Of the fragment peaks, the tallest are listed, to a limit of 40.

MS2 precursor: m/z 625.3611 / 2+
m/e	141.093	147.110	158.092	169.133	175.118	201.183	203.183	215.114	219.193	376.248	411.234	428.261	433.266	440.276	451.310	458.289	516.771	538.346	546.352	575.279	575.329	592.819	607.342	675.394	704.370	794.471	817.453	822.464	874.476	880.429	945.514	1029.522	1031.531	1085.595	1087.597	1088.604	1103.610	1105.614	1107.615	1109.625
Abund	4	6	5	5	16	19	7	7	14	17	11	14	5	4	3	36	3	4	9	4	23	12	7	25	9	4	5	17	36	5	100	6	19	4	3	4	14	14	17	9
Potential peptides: no reliable match

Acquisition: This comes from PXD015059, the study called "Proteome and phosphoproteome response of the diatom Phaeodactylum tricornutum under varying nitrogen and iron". The sample under study is from Phaeodactylum tricornutum. Sample details: material: cells; fraction: fraction 4. The data come from LTQ Orbitrap Velos.